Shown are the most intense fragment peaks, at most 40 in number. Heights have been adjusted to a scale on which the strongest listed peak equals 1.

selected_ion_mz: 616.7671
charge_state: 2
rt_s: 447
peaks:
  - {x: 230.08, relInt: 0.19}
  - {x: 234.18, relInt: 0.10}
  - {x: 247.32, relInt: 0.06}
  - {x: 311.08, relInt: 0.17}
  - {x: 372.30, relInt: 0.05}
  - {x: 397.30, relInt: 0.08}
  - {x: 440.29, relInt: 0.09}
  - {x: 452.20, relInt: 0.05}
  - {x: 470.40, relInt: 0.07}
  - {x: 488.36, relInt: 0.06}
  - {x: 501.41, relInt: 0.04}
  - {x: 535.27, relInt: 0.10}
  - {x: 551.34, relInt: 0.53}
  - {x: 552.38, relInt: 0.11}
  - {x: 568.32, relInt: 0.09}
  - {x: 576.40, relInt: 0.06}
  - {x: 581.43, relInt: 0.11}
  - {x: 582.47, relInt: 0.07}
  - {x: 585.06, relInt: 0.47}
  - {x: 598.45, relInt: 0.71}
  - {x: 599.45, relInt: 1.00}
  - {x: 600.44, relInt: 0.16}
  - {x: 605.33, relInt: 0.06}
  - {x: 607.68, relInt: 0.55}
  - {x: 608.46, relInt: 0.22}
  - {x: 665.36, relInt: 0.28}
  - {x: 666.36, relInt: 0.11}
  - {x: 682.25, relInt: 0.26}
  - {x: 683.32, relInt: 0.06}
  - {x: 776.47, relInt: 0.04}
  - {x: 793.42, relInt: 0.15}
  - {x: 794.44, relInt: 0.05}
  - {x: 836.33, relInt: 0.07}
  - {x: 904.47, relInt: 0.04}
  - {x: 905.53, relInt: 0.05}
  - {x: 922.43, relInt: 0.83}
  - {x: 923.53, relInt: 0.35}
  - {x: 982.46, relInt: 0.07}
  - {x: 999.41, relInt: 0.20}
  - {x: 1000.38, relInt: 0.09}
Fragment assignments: 234.18 y2 +SK | 551.34 y5 +PGY | 665.36 y6 +N | 793.42 y7 +Q | 922.43 y8 +E | 535.27 y9 2+ +M[Oxidation] | 311.08 b2 +YM[Oxidation] | 440.29 b3 +E | 568.32 b4 +Q | 682.25 b5 +N | 836.33 b7 +PG | 999.41 b8 +Y | 776.47 y7-NH3 | 904.47 y8-H2O | 905.53 y8-NH3 | 982.46 b8-NH3 | 607.68 precursor-H2O 2+ | 552.38 y5 M+1 | 666.36 y6 M+1 | 683.32 b5 M+1 | 794.44 y7 M+1 | 923.53 y8 M+1 | 1000.38 b8 M+1
Peptide call: YM[Oxidation]EQNPGYSK (99%)
PTMs: oxidation on M2
Chemical formula: C53H77N13O19S
Calculated monoisotopic mass: 1231.5179 Da
Error: +1.4 ppm
Explained intensity: 56%
Cleavages seen: 7 of 9
Measured neutral mass: 1231.520 Da
Order not fixed by the main ion series: P6-G7, S9-K10

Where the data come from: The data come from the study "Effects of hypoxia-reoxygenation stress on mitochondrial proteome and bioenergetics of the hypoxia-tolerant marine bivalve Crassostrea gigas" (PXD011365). The specimen is from Magallana gigas. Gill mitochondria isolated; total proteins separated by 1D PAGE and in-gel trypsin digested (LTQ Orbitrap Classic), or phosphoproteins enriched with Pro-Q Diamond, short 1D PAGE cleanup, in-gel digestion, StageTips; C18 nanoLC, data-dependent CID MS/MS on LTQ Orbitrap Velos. Conditions of this sample: material: gill mitochondria. The sample was digested using trypsin. For these spectra the fragmentation method was CID. Fragment tolerance: 0.5 m/z.